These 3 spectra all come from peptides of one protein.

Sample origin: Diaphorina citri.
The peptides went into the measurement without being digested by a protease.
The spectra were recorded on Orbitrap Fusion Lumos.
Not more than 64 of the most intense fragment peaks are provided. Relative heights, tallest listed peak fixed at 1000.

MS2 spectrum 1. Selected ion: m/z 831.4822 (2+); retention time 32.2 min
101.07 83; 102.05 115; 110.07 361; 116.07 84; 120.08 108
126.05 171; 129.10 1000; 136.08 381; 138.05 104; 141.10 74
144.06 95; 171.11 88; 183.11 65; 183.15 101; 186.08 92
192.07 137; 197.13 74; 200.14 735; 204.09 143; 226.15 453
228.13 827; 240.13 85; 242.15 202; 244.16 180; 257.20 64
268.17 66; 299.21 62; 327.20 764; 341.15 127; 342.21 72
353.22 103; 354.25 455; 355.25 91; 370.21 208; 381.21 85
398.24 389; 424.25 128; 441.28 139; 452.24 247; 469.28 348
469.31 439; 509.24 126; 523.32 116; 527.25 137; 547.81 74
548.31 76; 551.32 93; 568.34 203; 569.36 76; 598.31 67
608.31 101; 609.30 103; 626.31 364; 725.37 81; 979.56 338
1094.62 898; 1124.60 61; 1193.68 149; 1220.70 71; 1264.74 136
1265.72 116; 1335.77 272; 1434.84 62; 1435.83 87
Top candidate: NLVAAVPENSVVPKKP 99%
Annotated peaks:
| m/z | ion |
|---|---|
| 102.05 | E immonium |
| 116.07 | y_1 |
| 171.11 | internal-VA |
| 197.13 | internal-VP |
| 200.14 | a_2 |
| 226.15 | y_2-H2O |
| 228.13 | b_2 |
| 242.15 | internal-VAA |
| 244.16 | y_2 |
| 257.20 | internal-KK |
| 268.17 | internal-AVP |
| 299.21 | a_3 |
| 327.20 | b_3 |
| 341.15 | internal-PEN |
| 354.25 | y_3-H2O |
| 381.21 | b_4-NH3 |
| 398.24 | b_4 |
| 441.28 | a_5 |
| 452.24 | b_5-NH3 |
| 469.28 | b_5 |
| 469.31 | y_4 |
| 527.25 | internal-PENSV |
| 547.81 | y_10(2+) |
| 548.31 | y_10(2+) 13C |
| 551.32 | b_6-NH3 |
| 568.34 | b_6 |
| 626.31 | internal-PENSVV |
| 979.56 | y_9-H2O |
| 1094.62 | y_10 |
| 1193.68 | y_11 |
| 1335.77 | y_13 |

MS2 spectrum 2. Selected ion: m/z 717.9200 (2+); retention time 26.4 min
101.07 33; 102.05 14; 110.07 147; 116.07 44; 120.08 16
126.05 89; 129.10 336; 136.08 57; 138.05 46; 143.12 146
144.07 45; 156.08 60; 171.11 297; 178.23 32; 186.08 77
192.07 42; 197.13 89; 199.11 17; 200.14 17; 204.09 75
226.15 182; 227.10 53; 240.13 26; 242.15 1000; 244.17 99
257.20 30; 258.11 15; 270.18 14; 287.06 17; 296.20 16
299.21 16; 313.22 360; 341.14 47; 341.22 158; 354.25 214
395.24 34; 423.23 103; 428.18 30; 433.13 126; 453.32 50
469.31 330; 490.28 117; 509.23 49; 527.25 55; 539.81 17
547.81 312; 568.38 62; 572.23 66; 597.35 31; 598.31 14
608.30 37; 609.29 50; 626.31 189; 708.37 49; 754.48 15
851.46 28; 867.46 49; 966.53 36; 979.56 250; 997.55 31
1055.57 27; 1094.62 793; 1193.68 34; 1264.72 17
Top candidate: VAAVPENSVVPKKP 99%
Annotated peaks:
| m/z | ion |
|---|---|
| 102.05 | E immonium |
| 116.07 | y_1 |
| 143.12 | a_2 |
| 171.11 | b_2 |
| 197.13 | internal-VP |
| 199.11 | internal-PE-CO |
| 226.15 | y_2-H2O |
| 227.10 | internal-PE |
| 242.15 | b_3 |
| 244.17 | y_2 |
| 257.20 | internal-KK |
| 296.20 | internal-VVP |
| 313.22 | a_4 |
| 341.14 | internal-PEN |
| 341.22 | b_4 |
| 354.25 | y_3-H2O |
| 428.18 | internal-PENS |
| 453.32 | internal-VPKK |
| 469.31 | y_4 |
| 490.28 | y_9-H2O(2+) |
| 527.25 | internal-PENSV |
| 547.81 | y_10(2+) |
| 568.38 | y_5 |
| 597.35 | y_11(2+) |
| 626.31 | internal-PENSVV |
| 754.48 | y_7 |
| 867.46 | b_9 |
| 966.53 | b_10 |
| 979.56 | y_9-H2O |
| 1094.62 | y_10 |
| 1193.68 | y_11 |
| 1264.72 | y_12 |

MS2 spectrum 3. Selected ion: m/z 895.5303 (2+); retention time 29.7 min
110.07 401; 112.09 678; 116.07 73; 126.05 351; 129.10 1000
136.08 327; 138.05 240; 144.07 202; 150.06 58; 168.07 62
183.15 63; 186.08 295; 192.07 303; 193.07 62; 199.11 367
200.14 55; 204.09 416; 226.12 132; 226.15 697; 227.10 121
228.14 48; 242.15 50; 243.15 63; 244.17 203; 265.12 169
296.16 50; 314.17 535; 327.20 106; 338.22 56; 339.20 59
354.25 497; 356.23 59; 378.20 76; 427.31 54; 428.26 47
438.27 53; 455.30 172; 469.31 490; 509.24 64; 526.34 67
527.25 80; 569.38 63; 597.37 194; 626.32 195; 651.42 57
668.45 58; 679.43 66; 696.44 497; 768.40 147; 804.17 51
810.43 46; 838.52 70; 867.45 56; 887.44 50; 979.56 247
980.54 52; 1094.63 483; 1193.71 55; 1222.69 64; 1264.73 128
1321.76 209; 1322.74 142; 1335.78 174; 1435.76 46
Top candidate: KNLVAAVPENSVVPKKP 99%
Annotated peaks:
| m/z | ion |
|---|---|
| 116.07 | y_1 |
| 226.12 | b_2-NH3 |
| 226.15 | y_2-H2O |
| 242.15 | internal-VAA |
| 243.15 | b_2 |
| 244.17 | y_2 |
| 327.20 | internal-NLV |
| 338.22 | b_3-H2O |
| 339.20 | b_3-NH3 |
| 354.25 | y_3-H2O |
| 356.23 | b_3 |
| 438.27 | b_4-NH3 |
| 455.30 | b_4 |
| 469.31 | y_4 |
| 526.34 | b_5 |
| 527.25 | internal-PENSV |
| 569.38 | a_6 |
| 597.37 | b_6 |
| 626.32 | internal-PENSVV |
| 696.44 | b_7 |
| 979.56 | y_9-H2O |
| 980.54 | y_9-NH3 |
| 1094.63 | y_10 |
| 1222.69 | b_12 |
| 1264.73 | y_12 |
| 1321.76 | b_13 |
| 1335.78 | y_13 |

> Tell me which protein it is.
Uncharacterized protein LOC103515738 isoform X1 (LOC103515738, A0A1S3DC18).

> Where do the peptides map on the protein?
KNLVAAVPENSVVPKKP (87-103), NLVAAVPENSVVPKKP (88-103), VAAVPENSVVPKKP (90-103).

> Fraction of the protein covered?
17% coverage, from 17 of 103 residues.